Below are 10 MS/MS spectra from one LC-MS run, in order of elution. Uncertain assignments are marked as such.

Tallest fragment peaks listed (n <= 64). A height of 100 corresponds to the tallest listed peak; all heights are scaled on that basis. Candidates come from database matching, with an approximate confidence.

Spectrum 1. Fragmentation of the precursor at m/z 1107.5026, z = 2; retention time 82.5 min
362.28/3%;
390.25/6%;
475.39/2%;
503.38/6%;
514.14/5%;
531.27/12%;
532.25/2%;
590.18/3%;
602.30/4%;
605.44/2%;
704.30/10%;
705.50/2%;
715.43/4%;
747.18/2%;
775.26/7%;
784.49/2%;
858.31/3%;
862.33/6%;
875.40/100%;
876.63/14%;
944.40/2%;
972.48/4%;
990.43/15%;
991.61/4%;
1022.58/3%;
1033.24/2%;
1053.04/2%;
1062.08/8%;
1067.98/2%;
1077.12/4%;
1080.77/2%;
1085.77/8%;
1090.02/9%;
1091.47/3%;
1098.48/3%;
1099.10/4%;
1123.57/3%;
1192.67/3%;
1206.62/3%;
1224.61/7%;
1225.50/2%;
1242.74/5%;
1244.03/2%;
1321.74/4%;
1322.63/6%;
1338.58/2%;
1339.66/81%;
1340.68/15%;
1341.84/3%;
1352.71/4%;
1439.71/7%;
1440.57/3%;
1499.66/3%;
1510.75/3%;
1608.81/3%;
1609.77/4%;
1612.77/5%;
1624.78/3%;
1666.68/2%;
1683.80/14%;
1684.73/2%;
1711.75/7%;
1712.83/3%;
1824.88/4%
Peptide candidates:
- (tmt)-C(cam)ISNASC(cam)TTN(deam)C(cam)LAPVC(cam)R [confident, 99%]
Theoretical neutral mass: 2212.9900 Da; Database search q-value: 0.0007; Order not shown by the fragments: P14-R17
Ions assigned:
362.28/3% <a1>;
390.25/6% <b1>;
475.39/2% <a2>;
503.38/6% <b2>;
514.14/5% <?>;
531.27/12% <y4>;
532.25/2% <y4 13C>;
590.18/3% <?>;
602.30/4% <y5>;
605.44/2% <?>;
704.30/10% <b4>;
705.50/2% <?>;
715.43/4% <y6>;
747.18/2% <?>;
775.26/7% <?>;
784.49/2% <?>;
858.31/3% <?>;
862.33/6% <b6>;
875.40/100% <y7>;
876.63/14% <?>;
944.40/2% <?>;
972.48/4% <y8-H2O>;
990.43/15% <y8>;
991.61/4% <y8 13C>;
1022.58/3% <b7>;
1033.24/2% <?>;
1053.04/2% <?>;
1062.08/8% <?>;
1067.98/2% <?>;
1077.12/4% <?>;
1080.77/2% <?>;
1085.77/8% <?>;
1090.02/9% <?>;
1091.47/3% <y9>;
1098.48/3% <?>;
1099.10/4% <?>;
1123.57/3% <b8>;
1192.67/3% <y10>;
1206.62/3% <b9-H2O>;
1224.61/7% <b9>;
1225.50/2% <b9 13C>;
1242.74/5% <?>;
1244.03/2% <?>;
1321.74/4% <b10-H2O>;
1322.63/6% <b10-NH3>;
1338.58/2% <?>;
1339.66/81% <b10>;
1340.68/15% <b10 13C>;
1341.84/3% <?>;
1352.71/4% <y11>;
1439.71/7% <y12>;
1440.57/3% <y12 13C>;
1499.66/3% <b11>;
1510.75/3% <y13>;
1608.81/3% <?>;
1609.77/4% <?>;
1612.77/5% <b12>;
1624.78/3% <y14>;
1666.68/2% <b13-NH3>;
1683.80/14% <b13>;
1684.73/2% <b13 13C>;
1711.75/7% <y15>;
1712.83/3% <y15 13C>;
1824.88/4% <y16>

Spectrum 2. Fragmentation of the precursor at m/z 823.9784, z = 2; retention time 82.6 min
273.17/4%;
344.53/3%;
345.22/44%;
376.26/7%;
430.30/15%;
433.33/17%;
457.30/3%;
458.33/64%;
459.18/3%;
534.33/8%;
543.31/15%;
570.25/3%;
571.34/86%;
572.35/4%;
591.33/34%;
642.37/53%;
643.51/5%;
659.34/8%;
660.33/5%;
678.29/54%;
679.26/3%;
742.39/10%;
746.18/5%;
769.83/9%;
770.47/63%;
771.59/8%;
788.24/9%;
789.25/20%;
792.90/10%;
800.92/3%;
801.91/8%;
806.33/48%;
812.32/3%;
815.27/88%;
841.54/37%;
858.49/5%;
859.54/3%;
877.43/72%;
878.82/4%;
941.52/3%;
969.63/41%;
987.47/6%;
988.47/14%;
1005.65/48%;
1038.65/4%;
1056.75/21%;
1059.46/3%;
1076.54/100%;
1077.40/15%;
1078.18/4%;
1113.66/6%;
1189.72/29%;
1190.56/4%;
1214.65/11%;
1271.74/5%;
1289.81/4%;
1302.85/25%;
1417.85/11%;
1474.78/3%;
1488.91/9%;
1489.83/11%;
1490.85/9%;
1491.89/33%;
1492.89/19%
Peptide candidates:
- (tmt)-N(deam)LIAQAQSGTGK(tmt) [confident, 99%]
Theoretical neutral mass: 1645.9405 Da; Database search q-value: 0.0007; Order not shown by the fragments: none
Ions assigned:
273.17/4% <?>;
344.53/3% <?>;
345.22/44% <b1>;
376.26/7% <y1>;
430.30/15% <a2>;
433.33/17% <y2>;
457.30/3% <?>;
458.33/64% <b2>;
459.18/3% <b2 13C>;
534.33/8% <y3>;
543.31/15% <a3>;
570.25/3% <?>;
571.34/86% <b3>;
572.35/4% <b3 13C>;
591.33/34% <y4>;
642.37/53% <b4>;
643.51/5% <b4 13C>;
659.34/8% <?>;
660.33/5% <?>;
678.29/54% <y5>;
679.26/3% <y5 13C>;
742.39/10% <a5>;
746.18/5% <?>;
769.83/9% <?>;
770.47/63% <b5>;
771.59/8% <b5 13C>;
788.24/9% <?>;
789.25/20% <?>;
792.90/10% <?>;
800.92/3% <?>;
801.91/8% <?>;
806.33/48% <y6>;
812.32/3% <?>;
815.27/88% <precursor-H2O++>;
841.54/37% <b6>;
858.49/5% <?>;
859.54/3% <?>;
877.43/72% <y7>;
878.82/4% <?>;
941.52/3% <a7>;
969.63/41% <b7>;
987.47/6% <y8-H2O>;
988.47/14% <y8-NH3>;
1005.65/48% <y8>;
1038.65/4% <b8-H2O>;
1056.75/21% <b8>;
1059.46/3% <y9-NH3>;
1076.54/100% <y9>;
1077.40/15% <y9 13C>;
1078.18/4% <?>;
1113.66/6% <b9>;
1189.72/29% <y10>;
1190.56/4% <y10 13C>;
1214.65/11% <b10>;
1271.74/5% <b11>;
1289.81/4% <?>;
1302.85/25% <y11>;
1417.85/11% <?>;
1474.78/3% <?>;
1488.91/9% <?>;
1489.83/11% <?>;
1490.85/9% <?>;
1491.89/33% <?>;
1492.89/19% <?>

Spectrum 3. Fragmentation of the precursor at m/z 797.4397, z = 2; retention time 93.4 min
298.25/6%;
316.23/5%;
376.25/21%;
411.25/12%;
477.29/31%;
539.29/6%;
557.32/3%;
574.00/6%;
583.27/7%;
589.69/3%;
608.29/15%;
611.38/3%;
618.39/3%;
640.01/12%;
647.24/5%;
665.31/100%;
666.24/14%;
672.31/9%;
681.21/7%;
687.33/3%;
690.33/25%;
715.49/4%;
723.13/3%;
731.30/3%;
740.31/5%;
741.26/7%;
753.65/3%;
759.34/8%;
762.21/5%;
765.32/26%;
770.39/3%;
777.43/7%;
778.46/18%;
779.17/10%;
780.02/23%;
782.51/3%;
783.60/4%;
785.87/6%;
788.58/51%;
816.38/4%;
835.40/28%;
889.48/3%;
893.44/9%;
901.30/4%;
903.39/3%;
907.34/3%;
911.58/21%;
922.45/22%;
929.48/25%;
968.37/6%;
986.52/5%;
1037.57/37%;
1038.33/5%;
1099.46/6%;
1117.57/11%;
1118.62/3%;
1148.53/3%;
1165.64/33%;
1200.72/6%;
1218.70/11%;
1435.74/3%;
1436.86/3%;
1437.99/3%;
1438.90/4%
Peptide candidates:
- TLTIQDSGIGMTK(tmt) [confident, 99%]
Theoretical neutral mass: 1592.8646 Da; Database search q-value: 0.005; Order not shown by the fragments: T1-L2
Ions assigned:
298.25/6% <b3-H2O>;
316.23/5% <b3>;
376.25/21% <y1>;
411.25/12% <b4-H2O>;
477.29/31% <y2>;
539.29/6% <b5-H2O>;
557.32/3% <b5>;
574.00/6% <?>;
583.27/7% <y9++>;
589.69/3% <?>;
608.29/15% <y3>;
611.38/3% <?>;
618.39/3% <?>;
640.01/12% <y10++>;
647.24/5% <?>;
665.31/100% <y4>;
666.24/14% <y4 13C>;
672.31/9% <b6>;
681.21/7% <?>;
687.33/3% <?>;
690.33/25% <y11++>;
715.49/4% <?>;
723.13/3% <?>;
731.30/3% <?>;
740.31/5% <?>;
741.26/7% <b7-H2O>;
753.65/3% <?>;
759.34/8% <b7>;
762.21/5% <?>;
765.32/26% <?>;
770.39/3% <?>;
777.43/7% <?>;
778.46/18% <y5>;
779.17/10% <?>;
780.02/23% <?>;
782.51/3% <?>;
783.60/4% <?>;
785.87/6% <?>;
788.58/51% <precursor-H2O++>;
816.38/4% <b8>;
835.40/28% <y6>;
889.48/3% <?>;
893.44/9% <?>;
901.30/4% <?>;
903.39/3% <?>;
907.34/3% <?>;
911.58/21% <b9-H2O>;
922.45/22% <y7>;
929.48/25% <b9>;
968.37/6% <?>;
986.52/5% <b10>;
1037.57/37% <y8>;
1038.33/5% <?>;
1099.46/6% <b11-H2O>;
1117.57/11% <b11>;
1118.62/3% <b11 13C>;
1148.53/3% <y9-NH3>;
1165.64/33% <y9>;
1200.72/6% <?>;
1218.70/11% <b12>;
1435.74/3% <?>;
1436.86/3% <?>;
1437.99/3% <?>;
1438.90/4% <?>

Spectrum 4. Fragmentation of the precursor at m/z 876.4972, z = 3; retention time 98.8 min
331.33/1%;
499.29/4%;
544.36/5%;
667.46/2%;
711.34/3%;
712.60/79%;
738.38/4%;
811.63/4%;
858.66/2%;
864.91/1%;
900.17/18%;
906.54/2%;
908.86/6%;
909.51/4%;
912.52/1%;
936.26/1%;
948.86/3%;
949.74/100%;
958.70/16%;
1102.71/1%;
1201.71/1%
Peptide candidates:
- (tmt)-LDSQQTSIPPPPPPPELGPAK(tmt) picked at isotope +3 [tentative, 60%]
- (tmt)-PC(cam)PPRPPATPSPPPLAPPAARPR picked at isotope +1 [doubtful, 10%]
More than one sequence is compatible with the scan.
Ions assigned (top candidate):
331.33/1% <?>;
499.29/4% <?>;
544.36/5% <y3>;
667.46/2% <?>;
711.34/3% <?>;
712.60/79% <?>;
738.38/4% <?>;
811.63/4% <?>;
858.66/2% <?>;
864.91/1% <?>;
900.17/18% <?>;
906.54/2% <?>;
908.86/6% <?>;
909.51/4% <?>;
912.52/1% <?>;
936.26/1% <?>;
948.86/3% <?>;
949.74/100% <?>;
958.70/16% <?>;
1102.71/1% <?>;
1201.71/1% <?>

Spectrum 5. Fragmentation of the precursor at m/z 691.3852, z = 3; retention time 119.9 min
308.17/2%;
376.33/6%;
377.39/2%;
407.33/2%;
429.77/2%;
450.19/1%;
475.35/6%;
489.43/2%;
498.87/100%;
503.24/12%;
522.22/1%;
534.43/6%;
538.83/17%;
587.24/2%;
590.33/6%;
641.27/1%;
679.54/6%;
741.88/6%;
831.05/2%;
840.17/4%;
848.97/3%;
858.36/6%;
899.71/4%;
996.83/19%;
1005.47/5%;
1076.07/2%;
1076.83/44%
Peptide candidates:
- (tmt)-NVGDEGGFAPPIVDVK(tmt) [fairly confident, 90%]
Theoretical neutral mass: 2071.1356 Da; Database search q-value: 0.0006; Termini: one end was not made by the enzyme; Order not shown by the fragments: N1-G7, P11-V13
Ions assigned:
308.17/2% <?>;
376.33/6% <y1>;
377.39/2% <y1 13C>;
407.33/2% <?>;
429.77/2% <?>;
450.19/1% <?>;
475.35/6% <y2>;
489.43/2% <?>;
498.87/100% <y7++>;
503.24/12% <b8++>;
522.22/1% <?>;
534.43/6% <y8++>;
538.83/17% <b9++>;
587.24/2% <?>;
590.33/6% <y3>;
641.27/1% <?>;
679.54/6% <?>;
741.88/6% <b13++>;
831.05/2% <?>;
840.17/4% <?>;
848.97/3% <b15++>;
858.36/6% <b7>;
899.71/4% <y6>;
996.83/19% <y7>;
1005.47/5% <b8>;
1076.07/2% <?>;
1076.83/44% <b9>

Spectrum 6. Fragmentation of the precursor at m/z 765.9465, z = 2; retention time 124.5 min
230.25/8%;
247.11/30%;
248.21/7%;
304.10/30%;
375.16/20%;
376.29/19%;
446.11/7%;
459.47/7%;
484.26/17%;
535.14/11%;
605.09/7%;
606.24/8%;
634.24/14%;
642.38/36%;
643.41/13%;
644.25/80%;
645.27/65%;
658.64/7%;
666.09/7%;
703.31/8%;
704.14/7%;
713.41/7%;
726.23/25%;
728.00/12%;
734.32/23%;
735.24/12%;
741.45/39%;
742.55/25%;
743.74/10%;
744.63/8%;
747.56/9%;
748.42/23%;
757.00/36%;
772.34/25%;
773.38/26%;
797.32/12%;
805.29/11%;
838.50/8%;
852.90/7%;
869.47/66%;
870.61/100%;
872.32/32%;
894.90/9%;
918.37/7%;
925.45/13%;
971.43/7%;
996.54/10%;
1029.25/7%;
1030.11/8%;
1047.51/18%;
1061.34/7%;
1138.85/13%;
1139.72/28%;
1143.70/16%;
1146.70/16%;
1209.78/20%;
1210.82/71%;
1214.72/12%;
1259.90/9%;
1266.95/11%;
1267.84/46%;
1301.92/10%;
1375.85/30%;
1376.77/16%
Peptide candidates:
- (tmt)-SAFAQALEVIPR [fairly confident, 90%]
Theoretical neutral mass: 1529.8769 Da; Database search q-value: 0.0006; Termini: one end was not made by the enzyme; Order not shown by the fragments: P11-R12
Ions assigned:
230.25/8% <?>;
247.11/30% <?>;
248.21/7% <?>;
304.10/30% <?>;
375.16/20% <?>;
376.29/19% <?>;
446.11/7% <?>;
459.47/7% <?>;
484.26/17% <y4>;
535.14/11% <b3>;
605.09/7% <?>;
606.24/8% <b4>;
634.24/14% <?>;
642.38/36% <?>;
643.41/13% <?>;
644.25/80% <?>;
645.27/65% <?>;
658.64/7% <?>;
666.09/7% <?>;
703.31/8% <?>;
704.14/7% <?>;
713.41/7% <?>;
726.23/25% <y6>;
728.00/12% <?>;
734.32/23% <b5>;
735.24/12% <b5 13C>;
741.45/39% <?>;
742.55/25% <?>;
743.74/10% <?>;
744.63/8% <?>;
747.56/9% <?>;
748.42/23% <?>;
757.00/36% <precursor-H2O++>;
772.34/25% <?>;
773.38/26% <?>;
797.32/12% <y7>;
805.29/11% <b6>;
838.50/8% <?>;
852.90/7% <?>;
869.47/66% <?>;
870.61/100% <?>;
872.32/32% <?>;
894.90/9% <?>;
918.37/7% <b7>;
925.45/13% <y8>;
971.43/7% <?>;
996.54/10% <y9>;
1029.25/7% <?>;
1030.11/8% <?>;
1047.51/18% <b8>;
1061.34/7% <?>;
1138.85/13% <?>;
1139.72/28% <?>;
1143.70/16% <y10>;
1146.70/16% <b9>;
1209.78/20% <?>;
1210.82/71% <?>;
1214.72/12% <y11>;
1259.90/9% <b10>;
1266.95/11% <?>;
1267.84/46% <?>;
1301.92/10% <?>;
1375.85/30% <?>;
1376.77/16% <?>

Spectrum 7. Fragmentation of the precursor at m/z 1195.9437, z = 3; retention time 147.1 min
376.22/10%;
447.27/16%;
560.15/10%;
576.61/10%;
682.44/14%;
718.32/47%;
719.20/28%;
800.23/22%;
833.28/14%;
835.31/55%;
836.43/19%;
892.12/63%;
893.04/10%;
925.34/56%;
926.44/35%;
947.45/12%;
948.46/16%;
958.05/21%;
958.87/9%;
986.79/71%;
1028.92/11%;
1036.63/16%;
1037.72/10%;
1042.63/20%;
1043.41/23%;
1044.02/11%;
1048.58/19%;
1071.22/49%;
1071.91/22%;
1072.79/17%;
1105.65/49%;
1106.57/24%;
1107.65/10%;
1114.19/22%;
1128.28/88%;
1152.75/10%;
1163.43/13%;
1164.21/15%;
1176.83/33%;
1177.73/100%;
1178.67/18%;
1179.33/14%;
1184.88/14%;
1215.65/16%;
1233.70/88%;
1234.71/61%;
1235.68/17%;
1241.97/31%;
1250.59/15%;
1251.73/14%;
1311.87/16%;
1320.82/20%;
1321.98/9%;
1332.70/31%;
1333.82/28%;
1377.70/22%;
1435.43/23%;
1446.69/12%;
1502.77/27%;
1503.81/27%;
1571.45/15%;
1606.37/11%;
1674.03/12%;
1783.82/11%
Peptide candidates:
- (tmt)-LSHDQDPEVC(cam)MGALMGLGLVGAGTNN(deam)GTIAK(tmt) [fairly confident, 95%]
Theoretical neutral mass: 3584.8043 Da; Order not shown by the fragments: L1-D4, Q5-D6, P7-E8, C10-A13, M15-L17, G21-A22, G27-T28
Ions assigned:
376.22/10% <y1>;
447.27/16% <y2>;
560.15/10% <y3>;
576.61/10% <b8++>;
682.44/14% <b4>;
718.32/47% <y5>;
719.20/28% <y5 13C>;
800.23/22% <?>;
833.28/14% <y6>;
835.31/55% <b13++>;
836.43/19% <?>;
892.12/63% <b14++>;
893.04/10% <?>;
925.34/56% <b6>;
926.44/35% <b6 13C>;
947.45/12% <y7>;
948.46/16% <b15-H2O++>;
958.05/21% <?>;
958.87/9% <?>;
986.79/71% <?>;
1028.92/11% <?>;
1036.63/16% <?>;
1037.72/10% <?>;
1042.63/20% <b17++>;
1043.41/23% <?>;
1044.02/11% <?>;
1048.58/19% <y8>;
1071.22/49% <b18++>;
1071.91/22% <?>;
1072.79/17% <?>;
1105.65/49% <y9>;
1106.57/24% <y9 13C>;
1107.65/10% <?>;
1114.19/22% <?>;
1128.28/88% <?>;
1152.75/10% <?>;
1163.43/13% <?>;
1164.21/15% <?>;
1176.83/33% <y10 or b20++>;
1177.73/100% <?>;
1178.67/18% <?>;
1179.33/14% <?>;
1184.88/14% <?>;
1215.65/16% <y11-H2O>;
1233.70/88% <y11>;
1234.71/61% <y11 13C>;
1235.68/17% <?>;
1241.97/31% <?>;
1250.59/15% <b9>;
1251.73/14% <b9 13C>;
1311.87/16% <?>;
1320.82/20% <?>;
1321.98/9% <?>;
1332.70/31% <y12>;
1333.82/28% <y12 13C>;
1377.70/22% <?>;
1435.43/23% <?>;
1446.69/12% <?>;
1502.77/27% <y14>;
1503.81/27% <y14 13C>;
1571.45/15% <?>;
1606.37/11% <?>;
1674.03/12% <?>;
1783.82/11% <?>

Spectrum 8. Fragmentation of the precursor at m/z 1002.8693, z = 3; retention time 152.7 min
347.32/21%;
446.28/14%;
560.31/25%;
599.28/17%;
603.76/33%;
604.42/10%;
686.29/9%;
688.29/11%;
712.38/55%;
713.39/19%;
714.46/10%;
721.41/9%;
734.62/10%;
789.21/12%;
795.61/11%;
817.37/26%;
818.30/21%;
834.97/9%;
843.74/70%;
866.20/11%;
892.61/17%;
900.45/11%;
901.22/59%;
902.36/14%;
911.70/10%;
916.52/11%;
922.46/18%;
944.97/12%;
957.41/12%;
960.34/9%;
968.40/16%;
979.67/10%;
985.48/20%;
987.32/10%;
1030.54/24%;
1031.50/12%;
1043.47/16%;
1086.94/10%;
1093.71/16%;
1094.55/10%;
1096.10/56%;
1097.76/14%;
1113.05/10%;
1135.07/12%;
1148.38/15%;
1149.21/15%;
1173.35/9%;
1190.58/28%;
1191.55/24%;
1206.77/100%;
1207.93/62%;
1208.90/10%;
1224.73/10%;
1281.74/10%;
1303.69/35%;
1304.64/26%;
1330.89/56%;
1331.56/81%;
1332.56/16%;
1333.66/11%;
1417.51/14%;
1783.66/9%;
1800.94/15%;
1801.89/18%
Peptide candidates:
- (tmt)-VGNVLPIGNLPEGTIIC(cam)NVEQNVGDR [confident, 99%]
Theoretical neutral mass: 3005.5807 Da; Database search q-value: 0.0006; Termini: one end was not made by the enzyme; Order not shown by the fragments: V1-V4, P6-I7, P11-I15, G24-R26
Ions assigned:
347.32/21% <y3>;
446.28/14% <y4>;
560.31/25% <y5>;
599.28/17% <b4>;
603.76/33% <?>;
604.42/10% <?>;
686.29/9% <?>;
688.29/11% <y6>;
712.38/55% <b5>;
713.39/19% <b5 13C>;
714.46/10% <?>;
721.41/9% <?>;
734.62/10% <?>;
789.21/12% <?>;
795.61/11% <?>;
817.37/26% <y7>;
818.30/21% <?>;
834.97/9% <?>;
843.74/70% <b15-H2O++>;
866.20/11% <?>;
892.61/17% <?>;
900.45/11% <?>;
901.22/59% <y16++>;
902.36/14% <?>;
911.70/10% <?>;
916.52/11% <y8>;
922.46/18% <b7>;
944.97/12% <?>;
957.41/12% <y17++>;
960.34/9% <?>;
968.40/16% <?>;
979.67/10% <b8>;
985.48/20% <?>;
987.32/10% <?>;
1030.54/24% <y9>;
1031.50/12% <y9 13C>;
1043.47/16% <y19++>;
1086.94/10% <?>;
1093.71/16% <b9>;
1094.55/10% <b9 13C>;
1096.10/56% <b19++>;
1097.76/14% <?>;
1113.05/10% <?>;
1135.07/12% <?>;
1148.38/15% <y21++>;
1149.21/15% <?>;
1173.35/9% <?>;
1190.58/28% <y10>;
1191.55/24% <y10 13C>;
1206.77/100% <b10>;
1207.93/62% <b10 13C>;
1208.90/10% <?>;
1224.73/10% <?>;
1281.74/10% <?>;
1303.69/35% <y11>;
1304.64/26% <y11 13C>;
1330.89/56% <b23++>;
1331.56/81% <?>;
1332.56/16% <?>;
1333.66/11% <?>;
1417.51/14% <?>;
1783.66/9% <?>;
1800.94/15% <y16>;
1801.89/18% <y16 13C>

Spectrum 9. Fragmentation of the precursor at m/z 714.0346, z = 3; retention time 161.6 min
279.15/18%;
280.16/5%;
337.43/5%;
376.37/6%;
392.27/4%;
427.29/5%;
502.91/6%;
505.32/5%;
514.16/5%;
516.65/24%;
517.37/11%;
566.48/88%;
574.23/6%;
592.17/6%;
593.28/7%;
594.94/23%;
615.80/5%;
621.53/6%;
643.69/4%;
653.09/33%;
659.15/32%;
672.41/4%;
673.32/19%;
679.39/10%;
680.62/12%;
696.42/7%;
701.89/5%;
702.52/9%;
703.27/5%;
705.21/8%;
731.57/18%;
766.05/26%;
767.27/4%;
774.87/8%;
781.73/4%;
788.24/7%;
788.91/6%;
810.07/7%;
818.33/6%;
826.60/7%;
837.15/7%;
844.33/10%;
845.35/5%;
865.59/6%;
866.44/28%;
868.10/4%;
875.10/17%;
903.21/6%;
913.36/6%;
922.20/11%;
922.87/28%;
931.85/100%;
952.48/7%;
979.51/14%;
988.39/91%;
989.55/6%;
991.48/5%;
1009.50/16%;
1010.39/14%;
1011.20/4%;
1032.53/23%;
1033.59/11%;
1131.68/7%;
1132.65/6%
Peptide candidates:
- (tmt)-TATAVDDEVGDGTSSIILF [fairly confident, 90%]
Theoretical neutral mass: 2139.0786 Da; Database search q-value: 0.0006; Termini: one end was not made by the enzyme; Order not shown by the fragments: T1-A4, D6-E8, D11-G12
Ions assigned:
279.15/18% <y2>;
280.16/5% <?>;
337.43/5% <?>;
376.37/6% <?>;
392.27/4% <y3>;
427.29/5% <?>;
502.91/6% <?>;
505.32/5% <y4>;
514.16/5% <?>;
516.65/24% <?>;
517.37/11% <?>;
566.48/88% <b9++>;
574.23/6% <b4>;
592.17/6% <?>;
593.28/7% <?>;
594.94/23% <b10++>;
615.80/5% <?>;
621.53/6% <?>;
643.69/4% <?>;
653.09/33% <?>;
659.15/32% <?>;
672.41/4% <?>;
673.32/19% <b5>;
679.39/10% <y6>;
680.62/12% <b12++>;
696.42/7% <?>;
701.89/5% <?>;
702.52/9% <?>;
703.27/5% <?>;
705.21/8% <?>;
731.57/18% <b13++>;
766.05/26% <b14-H2O++>;
767.27/4% <?>;
774.87/8% <?>;
781.73/4% <?>;
788.24/7% <?>;
788.91/6% <?>;
810.07/7% <?>;
818.33/6% <b15++>;
826.60/7% <?>;
837.15/7% <?>;
844.33/10% <?>;
845.35/5% <?>;
865.59/6% <?>;
866.44/28% <?>;
868.10/4% <?>;
875.10/17% <b16++>;
903.21/6% <?>;
913.36/6% <?>;
922.20/11% <?>;
922.87/28% <?>;
931.85/100% <b17++>;
952.48/7% <y9>;
979.51/14% <?>;
988.39/91% <b18++>;
989.55/6% <?>;
991.48/5% <y10-H2O>;
1009.50/16% <y10>;
1010.39/14% <?>;
1011.20/4% <?>;
1032.53/23% <b8>;
1033.59/11% <b8 13C>;
1131.68/7% <b9>;
1132.65/6% <?>

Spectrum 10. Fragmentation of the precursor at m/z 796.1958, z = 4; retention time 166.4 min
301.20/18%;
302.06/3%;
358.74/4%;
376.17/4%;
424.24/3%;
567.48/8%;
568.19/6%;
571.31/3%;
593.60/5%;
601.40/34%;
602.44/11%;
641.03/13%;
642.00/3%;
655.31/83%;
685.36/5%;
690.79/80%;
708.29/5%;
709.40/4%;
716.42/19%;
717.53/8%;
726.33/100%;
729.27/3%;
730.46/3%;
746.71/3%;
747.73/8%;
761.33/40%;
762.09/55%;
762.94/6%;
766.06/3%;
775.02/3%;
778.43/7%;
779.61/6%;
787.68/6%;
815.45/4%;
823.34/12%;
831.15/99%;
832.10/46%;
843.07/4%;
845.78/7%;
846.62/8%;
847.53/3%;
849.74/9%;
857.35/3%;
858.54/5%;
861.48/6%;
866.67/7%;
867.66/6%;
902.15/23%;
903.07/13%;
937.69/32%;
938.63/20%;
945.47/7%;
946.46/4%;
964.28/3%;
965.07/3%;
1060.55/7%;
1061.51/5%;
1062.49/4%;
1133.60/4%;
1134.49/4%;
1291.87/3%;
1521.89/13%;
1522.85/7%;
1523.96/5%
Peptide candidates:
- (tmt)-LIGDNN(deam)LYFVAAPALAPPEVAVDPQK(tmt) [tentative, 45%]
- (tmt)-LIGDN(deam)NLYFVAAPALAPPEVAVDPQK(tmt) [tentative, 40%]
The fragments leave the site open.
Ions assigned (top candidate):
301.20/18% <y3++>;
302.06/3% <?>;
358.74/4% <y4++>;
376.17/4% <y1>;
424.24/3% <?>;
567.48/8% <b8++>;
568.19/6% <?>;
571.31/3% <?>;
593.60/5% <?>;
601.40/34% <y3>;
602.44/11% <y3 13C>;
641.03/13% <b9++>;
642.00/3% <?>;
655.31/83% <y10++>;
685.36/5% <?>;
690.79/80% <y11++ or b10++>;
708.29/5% <?>;
709.40/4% <?>;
716.42/19% <y4>;
717.53/8% <y4 13C>;
726.33/100% <?>;
729.27/3% <?>;
730.46/3% <?>;
746.71/3% <?>;
747.73/8% <?>;
761.33/40% <b12++>;
762.09/55% <?>;
762.94/6% <?>;
766.06/3% <?>;
775.02/3% <?>;
778.43/7% <?>;
779.61/6% <?>;
787.68/6% <?>;
815.45/4% <y5>;
823.34/12% <?>;
831.15/99% <y14++>;
832.10/46% <?>;
843.07/4% <?>;
845.78/7% <?>;
846.62/8% <?>;
847.53/3% <?>;
849.74/9% <?>;
857.35/3% <?>;
858.54/5% <?>;
861.48/6% <?>;
866.67/7% <y15++>;
867.66/6% <?>;
902.15/23% <y16++ or b15++>;
903.07/13% <?>;
937.69/32% <b16++>;
938.63/20% <?>;
945.47/7% <?>;
946.46/4% <?>;
964.28/3% <?>;
965.07/3% <?>;
1060.55/7% <?>;
1061.51/5% <?>;
1062.49/4% <?>;
1133.60/4% <b8>;
1134.49/4% <?>;
1291.87/3% <?>;
1521.89/13% <b12>;
1522.85/7% <b12 13C>;
1523.96/5% <?>

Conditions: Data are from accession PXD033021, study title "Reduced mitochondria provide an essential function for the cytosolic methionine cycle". Biological source: Paratrimastix pyriformis. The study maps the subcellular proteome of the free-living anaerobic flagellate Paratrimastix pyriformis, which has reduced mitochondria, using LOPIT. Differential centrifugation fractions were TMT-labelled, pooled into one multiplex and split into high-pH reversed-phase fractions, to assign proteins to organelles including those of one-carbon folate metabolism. Recorded for this sample: material: cells; tmt channels: differential centrifugation subcellular fractions (LOPIT). The protease used was trypsin. Data were collected with CID fragmentation on Orbitrap Fusion. Low-resolution MS/MS; allow 0.5 m/z on fragment masses.